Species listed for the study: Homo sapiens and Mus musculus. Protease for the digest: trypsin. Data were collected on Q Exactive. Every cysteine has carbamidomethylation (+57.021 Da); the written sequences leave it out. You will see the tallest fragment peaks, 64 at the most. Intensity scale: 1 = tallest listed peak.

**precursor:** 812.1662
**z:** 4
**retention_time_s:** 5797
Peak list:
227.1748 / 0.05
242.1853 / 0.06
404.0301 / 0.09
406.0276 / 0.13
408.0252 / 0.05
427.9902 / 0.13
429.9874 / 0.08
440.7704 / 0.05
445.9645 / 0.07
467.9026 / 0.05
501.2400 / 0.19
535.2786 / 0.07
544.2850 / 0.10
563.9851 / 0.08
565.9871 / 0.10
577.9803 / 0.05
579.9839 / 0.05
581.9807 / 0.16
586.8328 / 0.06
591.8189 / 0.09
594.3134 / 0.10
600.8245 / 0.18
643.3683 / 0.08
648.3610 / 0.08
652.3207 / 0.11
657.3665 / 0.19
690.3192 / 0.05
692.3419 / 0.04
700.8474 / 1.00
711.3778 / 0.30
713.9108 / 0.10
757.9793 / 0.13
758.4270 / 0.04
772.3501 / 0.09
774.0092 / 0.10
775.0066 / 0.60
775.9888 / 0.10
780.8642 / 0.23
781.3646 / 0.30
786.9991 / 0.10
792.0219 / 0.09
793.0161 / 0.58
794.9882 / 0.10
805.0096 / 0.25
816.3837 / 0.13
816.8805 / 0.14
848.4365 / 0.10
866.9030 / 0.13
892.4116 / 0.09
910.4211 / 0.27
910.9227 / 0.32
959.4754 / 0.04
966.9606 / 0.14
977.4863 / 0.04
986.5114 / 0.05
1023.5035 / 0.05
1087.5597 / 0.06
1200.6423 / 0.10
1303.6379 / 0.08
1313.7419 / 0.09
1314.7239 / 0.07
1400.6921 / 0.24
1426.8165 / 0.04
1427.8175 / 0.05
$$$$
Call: LKEKTEQETLLLSTACPPTQEHPLPNDR (0.99)
Mods: only the fixed ones; Formula: C139H229N39O48S; Precursor error: -1.3 ppm; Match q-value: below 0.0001; Taxon: Homo sapiens
Identified fragments:
ion	m/z
internal-LL	227.1748
b2	242.1853
y4	501.2400
b9-H2O^2+	535.2786
b9^2+	544.2850
b10-H2O^2+	591.8189
b10^2+	600.8245
b11-H2O^2+	648.3610
y11^2+	652.3207
b11^2+	657.3665
internal-PPTQEH	690.3192
y12-NH3^2+	692.3419
y12^2+	700.8474
y6	711.3778
b12^2+	713.9108
y13-NH3^2+	772.3501
y13^2+	780.8642
y13^2+ 13C	781.3646
y14^2+	816.3837
y14^2+ 13C	816.8805
y7	848.4365
y15^2+	866.9030
y16^2+	910.4211
y16^2+ 13C	910.9227
y8-H2O	959.4754
y17^2+	966.9606
y8	977.4863
b8	986.5114
y18^2+	1023.5035
b9	1087.5597
b10	1200.6423
y11	1303.6379
b11	1313.7419
y12	1400.6921
b12	1426.8165
b12 13C	1427.8175